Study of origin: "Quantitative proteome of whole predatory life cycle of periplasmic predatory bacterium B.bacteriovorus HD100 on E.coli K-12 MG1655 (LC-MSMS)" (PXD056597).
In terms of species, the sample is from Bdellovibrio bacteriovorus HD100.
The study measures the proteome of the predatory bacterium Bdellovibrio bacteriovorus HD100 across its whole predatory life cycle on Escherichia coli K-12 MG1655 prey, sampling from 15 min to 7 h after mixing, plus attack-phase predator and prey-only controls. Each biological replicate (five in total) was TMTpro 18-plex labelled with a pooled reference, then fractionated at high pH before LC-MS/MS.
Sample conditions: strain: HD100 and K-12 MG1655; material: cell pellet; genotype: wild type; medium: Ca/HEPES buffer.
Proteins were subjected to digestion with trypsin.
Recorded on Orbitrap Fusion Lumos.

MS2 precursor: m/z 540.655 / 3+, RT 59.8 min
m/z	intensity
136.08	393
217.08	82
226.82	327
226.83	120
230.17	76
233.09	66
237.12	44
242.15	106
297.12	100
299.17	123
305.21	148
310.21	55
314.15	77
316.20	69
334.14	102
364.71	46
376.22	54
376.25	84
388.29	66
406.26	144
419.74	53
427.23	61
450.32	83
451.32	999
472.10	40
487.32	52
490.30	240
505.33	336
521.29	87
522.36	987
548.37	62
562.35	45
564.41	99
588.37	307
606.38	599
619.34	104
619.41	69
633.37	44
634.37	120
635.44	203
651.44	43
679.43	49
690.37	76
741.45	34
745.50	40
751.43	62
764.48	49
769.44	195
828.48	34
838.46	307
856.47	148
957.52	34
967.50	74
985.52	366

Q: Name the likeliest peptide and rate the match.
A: [+304.2071]-TVTYSELAK[+304.2071]
Confidence in the match: almost certain, 99%

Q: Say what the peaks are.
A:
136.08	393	imm. Y
217.08	82	int SE
226.82	327	?
226.83	120	?
230.17	76	?
233.09	66	?
237.12	44	?
242.15	106	?
297.12	100	?
299.17	123	?
305.21	148	cleaved tag
310.21	55	?
314.15	77	?
316.20	69	?
334.14	102	?
364.71	46	?
376.22	54	?
376.25	84	?
388.29	66	?
406.26	144	b1
419.74	53	?
427.23	61	?
450.32	83	?
451.32	999	y1
472.10	40	?
487.32	52	b2-H2O
490.30	240	?
505.33	336	b2
521.29	87	?
522.36	987	y2
548.37	62	?
562.35	45	?
564.41	99	?
588.37	307	b3-H2O
606.38	599	b3
619.34	104	?
619.41	69	?
633.37	44	?
634.37	120	?
635.44	203	y3
651.44	43	?
679.43	49	?
690.37	76	?
741.45	34	a4
745.50	40	?
751.43	62	b4-H2O
764.48	49	y4
769.44	195	b4
828.48	34	a5
838.46	307	b5-H2O
856.47	148	b5
957.52	34	a6
967.50	74	b6-H2O
985.52	366	b6

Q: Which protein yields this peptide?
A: methylated-DNA--[protein]-cysteine S-methyltransferase (ogt, Q6MQS1), residues 99 to 107.

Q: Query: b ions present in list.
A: b1, b2, b3, b4, b5 and b6.

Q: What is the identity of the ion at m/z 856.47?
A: m/z 856.47 represents b5, namely the first 5 residues (TVTYS), charge 1+.

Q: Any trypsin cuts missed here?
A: None present.